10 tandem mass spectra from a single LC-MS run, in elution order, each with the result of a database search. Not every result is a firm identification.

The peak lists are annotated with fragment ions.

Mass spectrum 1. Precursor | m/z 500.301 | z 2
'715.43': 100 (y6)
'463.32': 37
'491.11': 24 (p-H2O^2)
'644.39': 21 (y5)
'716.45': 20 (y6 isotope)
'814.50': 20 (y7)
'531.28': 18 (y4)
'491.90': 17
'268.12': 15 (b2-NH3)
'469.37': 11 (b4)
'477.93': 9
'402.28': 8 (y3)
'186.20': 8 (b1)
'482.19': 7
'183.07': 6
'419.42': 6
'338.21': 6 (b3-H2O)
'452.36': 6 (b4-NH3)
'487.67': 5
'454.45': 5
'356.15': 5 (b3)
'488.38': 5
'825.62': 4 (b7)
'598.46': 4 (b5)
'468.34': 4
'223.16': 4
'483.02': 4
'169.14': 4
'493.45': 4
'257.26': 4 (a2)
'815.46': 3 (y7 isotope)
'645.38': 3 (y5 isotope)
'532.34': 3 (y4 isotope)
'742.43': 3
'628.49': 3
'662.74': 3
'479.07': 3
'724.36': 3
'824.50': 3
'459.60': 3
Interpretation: [+57.0215]-KVAIENLR
Assignment confidence: 60%
Runners-up: K[+57.0215]VAIENLR 25%
Localization is not certain.

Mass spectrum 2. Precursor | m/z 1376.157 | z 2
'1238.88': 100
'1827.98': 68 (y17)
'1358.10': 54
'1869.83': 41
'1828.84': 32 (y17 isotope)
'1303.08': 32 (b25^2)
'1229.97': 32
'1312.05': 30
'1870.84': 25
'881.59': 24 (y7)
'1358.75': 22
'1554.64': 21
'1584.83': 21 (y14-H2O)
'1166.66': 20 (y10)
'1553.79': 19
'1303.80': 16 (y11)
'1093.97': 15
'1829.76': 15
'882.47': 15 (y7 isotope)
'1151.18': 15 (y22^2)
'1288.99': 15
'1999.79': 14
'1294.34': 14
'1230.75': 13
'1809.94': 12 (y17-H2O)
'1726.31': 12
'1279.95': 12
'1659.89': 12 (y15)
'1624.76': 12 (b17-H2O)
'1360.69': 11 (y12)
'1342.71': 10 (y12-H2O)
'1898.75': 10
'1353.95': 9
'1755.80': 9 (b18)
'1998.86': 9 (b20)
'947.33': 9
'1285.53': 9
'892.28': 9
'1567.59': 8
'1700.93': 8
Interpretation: SSFEN[+0.9840]SVTAPAGNQGHGLDKSEFDKK
Assignment confidence: 75%
Runners-up: SSFENSVTAPAGNQGHGLDKSEFDKK via the M+1 peak 15%
A deamidated peptide is hard to tell from a heavier isotope of the unmodified one.

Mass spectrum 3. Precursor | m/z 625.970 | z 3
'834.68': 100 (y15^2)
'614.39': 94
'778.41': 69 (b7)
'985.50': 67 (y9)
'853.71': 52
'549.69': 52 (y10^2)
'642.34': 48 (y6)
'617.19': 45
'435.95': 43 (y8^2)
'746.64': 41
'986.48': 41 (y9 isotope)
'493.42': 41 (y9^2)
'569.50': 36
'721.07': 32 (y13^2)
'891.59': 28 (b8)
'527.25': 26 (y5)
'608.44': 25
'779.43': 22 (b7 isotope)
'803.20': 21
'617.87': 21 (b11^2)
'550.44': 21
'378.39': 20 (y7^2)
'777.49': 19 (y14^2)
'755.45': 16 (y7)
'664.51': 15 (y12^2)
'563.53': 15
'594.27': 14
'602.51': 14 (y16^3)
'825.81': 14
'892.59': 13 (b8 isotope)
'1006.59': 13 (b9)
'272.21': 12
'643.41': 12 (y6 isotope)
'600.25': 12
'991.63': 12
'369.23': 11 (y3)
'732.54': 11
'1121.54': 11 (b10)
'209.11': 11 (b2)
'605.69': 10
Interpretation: AHNIINDIN[+0.9840]DIDGTGHR
Assignment confidence: 95%
Intensity explained: 63%

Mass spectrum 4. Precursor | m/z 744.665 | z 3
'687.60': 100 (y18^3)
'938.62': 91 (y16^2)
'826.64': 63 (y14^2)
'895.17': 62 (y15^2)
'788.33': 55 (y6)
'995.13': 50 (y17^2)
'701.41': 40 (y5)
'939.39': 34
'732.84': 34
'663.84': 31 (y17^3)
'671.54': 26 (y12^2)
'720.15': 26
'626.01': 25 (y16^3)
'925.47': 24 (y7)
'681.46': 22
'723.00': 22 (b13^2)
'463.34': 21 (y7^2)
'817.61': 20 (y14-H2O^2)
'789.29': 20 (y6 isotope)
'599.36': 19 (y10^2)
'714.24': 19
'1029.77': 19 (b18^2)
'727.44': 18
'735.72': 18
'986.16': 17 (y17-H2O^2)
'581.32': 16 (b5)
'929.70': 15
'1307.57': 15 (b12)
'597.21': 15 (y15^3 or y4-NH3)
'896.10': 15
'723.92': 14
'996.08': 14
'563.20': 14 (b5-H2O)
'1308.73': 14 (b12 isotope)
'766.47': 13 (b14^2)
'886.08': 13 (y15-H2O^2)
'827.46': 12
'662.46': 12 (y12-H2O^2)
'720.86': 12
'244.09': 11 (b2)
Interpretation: [+57.0215]-DALSHYFGSSGQHSSYFER
Assignment confidence: 60%
Runners-up: D[+57.0215]ALSHYFGSSGQHSSYFER 10%
Localization is not certain.

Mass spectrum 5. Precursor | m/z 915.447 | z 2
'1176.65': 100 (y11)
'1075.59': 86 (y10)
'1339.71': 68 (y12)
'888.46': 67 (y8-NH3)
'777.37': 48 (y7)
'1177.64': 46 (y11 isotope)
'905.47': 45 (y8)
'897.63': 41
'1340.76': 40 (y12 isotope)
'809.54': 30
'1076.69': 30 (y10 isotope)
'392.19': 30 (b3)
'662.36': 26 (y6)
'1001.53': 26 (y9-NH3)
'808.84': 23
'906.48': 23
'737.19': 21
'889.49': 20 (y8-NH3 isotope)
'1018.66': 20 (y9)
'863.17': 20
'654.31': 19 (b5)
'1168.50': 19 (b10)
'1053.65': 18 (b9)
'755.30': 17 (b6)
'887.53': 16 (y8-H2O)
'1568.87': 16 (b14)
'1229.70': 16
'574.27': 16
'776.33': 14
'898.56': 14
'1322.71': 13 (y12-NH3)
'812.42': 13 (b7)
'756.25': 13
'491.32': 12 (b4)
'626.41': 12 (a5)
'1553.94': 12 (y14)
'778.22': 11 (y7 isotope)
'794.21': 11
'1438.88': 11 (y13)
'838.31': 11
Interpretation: LYDVYTGIQN[+0.9840]GTLEDK
Assignment confidence: 95%
Intensity explained: 77%

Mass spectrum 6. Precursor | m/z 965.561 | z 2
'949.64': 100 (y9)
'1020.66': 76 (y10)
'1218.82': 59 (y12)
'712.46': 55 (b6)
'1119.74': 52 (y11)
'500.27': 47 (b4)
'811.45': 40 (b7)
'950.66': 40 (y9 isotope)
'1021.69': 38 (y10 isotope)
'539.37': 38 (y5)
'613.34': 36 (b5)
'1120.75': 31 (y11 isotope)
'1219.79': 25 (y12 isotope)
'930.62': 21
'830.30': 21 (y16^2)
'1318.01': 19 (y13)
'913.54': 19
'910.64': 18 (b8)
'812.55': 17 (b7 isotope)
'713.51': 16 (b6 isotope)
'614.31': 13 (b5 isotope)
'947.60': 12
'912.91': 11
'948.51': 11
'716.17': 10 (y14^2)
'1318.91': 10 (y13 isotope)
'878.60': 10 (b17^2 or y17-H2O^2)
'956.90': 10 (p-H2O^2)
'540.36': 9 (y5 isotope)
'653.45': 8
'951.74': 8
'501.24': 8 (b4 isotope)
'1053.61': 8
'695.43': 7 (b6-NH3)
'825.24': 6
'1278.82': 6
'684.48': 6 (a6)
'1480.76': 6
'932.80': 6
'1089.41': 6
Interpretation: [+57.0215]-VDLDLVVVAPNAKPPVAR
Assignment confidence: 70%

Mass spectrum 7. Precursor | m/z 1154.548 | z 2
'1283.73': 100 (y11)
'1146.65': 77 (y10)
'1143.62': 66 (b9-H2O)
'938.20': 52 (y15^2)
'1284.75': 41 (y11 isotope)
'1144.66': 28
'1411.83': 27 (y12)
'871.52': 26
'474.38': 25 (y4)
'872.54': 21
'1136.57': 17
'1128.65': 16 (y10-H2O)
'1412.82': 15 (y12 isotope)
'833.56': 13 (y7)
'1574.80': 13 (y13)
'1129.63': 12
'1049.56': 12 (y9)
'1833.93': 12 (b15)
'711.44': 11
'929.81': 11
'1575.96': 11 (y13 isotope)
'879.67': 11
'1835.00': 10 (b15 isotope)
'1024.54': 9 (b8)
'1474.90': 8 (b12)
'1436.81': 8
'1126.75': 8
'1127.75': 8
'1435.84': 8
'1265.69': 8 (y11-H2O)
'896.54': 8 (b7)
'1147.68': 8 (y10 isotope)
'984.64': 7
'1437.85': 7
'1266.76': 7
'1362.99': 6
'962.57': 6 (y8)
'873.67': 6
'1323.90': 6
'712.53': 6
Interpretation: LGFDWNYKHPSEIMDEVAR via the M+1 peak
Assignment confidence: 99%
Intensity explained: 71%

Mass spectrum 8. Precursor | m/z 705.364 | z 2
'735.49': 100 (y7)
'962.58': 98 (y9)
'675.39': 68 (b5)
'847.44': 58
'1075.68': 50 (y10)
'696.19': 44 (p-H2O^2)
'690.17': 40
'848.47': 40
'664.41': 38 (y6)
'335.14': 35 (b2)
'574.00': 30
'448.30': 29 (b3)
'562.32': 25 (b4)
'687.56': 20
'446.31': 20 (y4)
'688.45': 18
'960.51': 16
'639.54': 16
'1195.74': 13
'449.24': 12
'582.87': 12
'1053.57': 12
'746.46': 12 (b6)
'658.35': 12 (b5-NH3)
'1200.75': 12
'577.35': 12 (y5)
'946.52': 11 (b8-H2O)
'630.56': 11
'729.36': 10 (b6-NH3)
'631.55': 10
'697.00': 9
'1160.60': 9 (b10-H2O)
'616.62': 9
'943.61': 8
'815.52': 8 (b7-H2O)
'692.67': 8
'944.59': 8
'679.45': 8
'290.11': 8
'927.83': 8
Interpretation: [+57.0215]-YNINIASMTLGR
Assignment confidence: 60%

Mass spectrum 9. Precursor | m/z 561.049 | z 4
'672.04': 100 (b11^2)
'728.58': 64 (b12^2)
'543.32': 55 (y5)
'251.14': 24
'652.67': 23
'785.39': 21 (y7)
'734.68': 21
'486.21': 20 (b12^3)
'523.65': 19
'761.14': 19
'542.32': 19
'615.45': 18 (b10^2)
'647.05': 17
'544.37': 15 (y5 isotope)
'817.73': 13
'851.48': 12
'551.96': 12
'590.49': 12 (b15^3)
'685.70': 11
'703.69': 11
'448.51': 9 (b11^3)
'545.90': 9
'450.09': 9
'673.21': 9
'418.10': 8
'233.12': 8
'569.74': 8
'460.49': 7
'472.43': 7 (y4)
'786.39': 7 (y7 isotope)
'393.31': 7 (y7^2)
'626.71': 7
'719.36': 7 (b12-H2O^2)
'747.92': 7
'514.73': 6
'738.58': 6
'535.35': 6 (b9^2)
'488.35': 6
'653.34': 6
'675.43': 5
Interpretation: VHHPNEILEC[+57.0215]ILIEAPDLK via the M+1 peak
Assignment confidence: 90%
Intensity explained: 53%

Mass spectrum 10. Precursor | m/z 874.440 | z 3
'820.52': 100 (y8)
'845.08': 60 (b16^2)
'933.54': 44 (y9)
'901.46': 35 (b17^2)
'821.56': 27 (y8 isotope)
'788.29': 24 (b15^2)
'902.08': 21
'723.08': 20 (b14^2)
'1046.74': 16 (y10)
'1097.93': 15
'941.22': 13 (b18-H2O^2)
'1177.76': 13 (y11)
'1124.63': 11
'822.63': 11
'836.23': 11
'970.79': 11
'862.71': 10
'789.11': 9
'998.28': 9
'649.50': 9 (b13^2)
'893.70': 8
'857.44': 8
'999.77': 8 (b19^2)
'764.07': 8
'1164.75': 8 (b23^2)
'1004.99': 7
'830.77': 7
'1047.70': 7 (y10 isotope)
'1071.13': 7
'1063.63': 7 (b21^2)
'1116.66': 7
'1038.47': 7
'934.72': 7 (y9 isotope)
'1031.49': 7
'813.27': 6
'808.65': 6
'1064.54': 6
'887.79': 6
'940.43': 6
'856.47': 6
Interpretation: GGSHSDAPIAFQEFMILPVGATTFK
Assignment confidence: 90%
Intensity explained: 65%; Peptide ends: one end was not made by the enzyme

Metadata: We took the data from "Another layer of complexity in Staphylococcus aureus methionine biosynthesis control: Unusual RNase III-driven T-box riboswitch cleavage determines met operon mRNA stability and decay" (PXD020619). Taxonomy: Staphylococcus aureus subsp. aureus str. Newman. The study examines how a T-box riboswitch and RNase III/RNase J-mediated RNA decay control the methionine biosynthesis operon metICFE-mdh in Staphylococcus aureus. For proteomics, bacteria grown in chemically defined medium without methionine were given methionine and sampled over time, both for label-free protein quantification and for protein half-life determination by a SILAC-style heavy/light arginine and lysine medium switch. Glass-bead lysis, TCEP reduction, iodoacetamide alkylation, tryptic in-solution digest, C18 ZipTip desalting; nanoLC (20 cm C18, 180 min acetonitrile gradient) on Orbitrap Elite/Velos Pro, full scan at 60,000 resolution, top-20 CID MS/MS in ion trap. Experimental condition: strain: Newman; material: cells; medium: chemically defined medium without methionine; treatment: methionine addition after methionine deprivation; dose: 10 mM methionine; time: 240 min after methionine addition; method: Orbitrap Elite, label-free. Enzyme used for proteolysis: trypsin. The peptide ions were fragmented by CID. The fragment scans are low resolution (about ±0.5 m/z).